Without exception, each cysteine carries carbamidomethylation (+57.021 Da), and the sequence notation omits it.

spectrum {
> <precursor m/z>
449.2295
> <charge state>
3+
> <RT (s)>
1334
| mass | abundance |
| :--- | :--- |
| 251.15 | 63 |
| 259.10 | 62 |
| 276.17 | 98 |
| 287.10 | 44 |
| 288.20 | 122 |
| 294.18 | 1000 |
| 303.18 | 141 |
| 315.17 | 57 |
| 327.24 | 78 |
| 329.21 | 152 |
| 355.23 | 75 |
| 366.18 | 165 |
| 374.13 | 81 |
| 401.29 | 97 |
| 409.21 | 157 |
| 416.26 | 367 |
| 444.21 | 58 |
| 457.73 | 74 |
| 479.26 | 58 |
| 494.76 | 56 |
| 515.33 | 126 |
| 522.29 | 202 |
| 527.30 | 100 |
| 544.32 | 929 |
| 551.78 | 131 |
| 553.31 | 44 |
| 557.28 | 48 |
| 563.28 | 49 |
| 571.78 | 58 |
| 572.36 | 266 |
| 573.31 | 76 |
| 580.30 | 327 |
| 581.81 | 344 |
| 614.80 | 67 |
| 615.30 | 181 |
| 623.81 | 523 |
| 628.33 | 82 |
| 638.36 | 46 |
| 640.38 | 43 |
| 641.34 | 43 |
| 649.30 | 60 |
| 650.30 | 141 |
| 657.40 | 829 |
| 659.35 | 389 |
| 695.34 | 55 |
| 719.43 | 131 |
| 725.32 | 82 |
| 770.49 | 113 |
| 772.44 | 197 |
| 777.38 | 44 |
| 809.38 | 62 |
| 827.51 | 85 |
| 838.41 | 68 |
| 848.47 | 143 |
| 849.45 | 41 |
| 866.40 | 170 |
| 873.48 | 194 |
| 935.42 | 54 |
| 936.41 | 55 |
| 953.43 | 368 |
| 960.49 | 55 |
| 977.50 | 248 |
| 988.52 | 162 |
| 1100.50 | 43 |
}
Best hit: VSGNDTLHLDFK
Match confidence: 99%
Mods: none; Monoisotopic mass: 1344.6674 Da; Explained intensity: 41%; Bonds covered: 10 of 11; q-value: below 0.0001; Protein match: DUF4139 domain-containing protein (MXAN_0657, Q1DEJ8); Residues: 39-50; Organism: Myxococcus xanthus; Measured neutral mass: 1344.667 Da; Order taken from the database: F11-K12
Marked peaks: SGN internal 259.10 | y2-H2O 276.17 | GND internal 287.10 | y2 294.18 | HLD internal 366.18 | SGND internal 374.13 | y3 409.21 | NDTL internal 444.21 | LHLD internal 479.26 | y8²⁺ 494.76 | y4 522.29 | y9²⁺ 551.78 | y10-NH3²⁺ 571.78 | y10²⁺ 580.30 | y11-H2O²⁺ 614.80 | y11-NH3²⁺ 615.30 | y11²⁺ 623.81 | y5-H2O 641.34 | y5 659.35 | y6 772.44 | y7 873.48 | y8 988.52
Likely co-fragmented peptide: AGLLQLQR [z=2] - y2 303.18 | b4 355.23 | y3 416.26 | y4 544.32 | y5 657.40 | y6 770.49 | y7 827.51

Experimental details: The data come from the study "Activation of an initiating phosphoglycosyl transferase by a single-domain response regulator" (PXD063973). Organism(s): Myxococcus xanthus DK 1622. Recorded for this sample: strain: DK1622 background; material: cells. The protein sample was treated with trypsin for digestion. MS/MS on Orbitrap Exploris 480, fragmentation by HCD.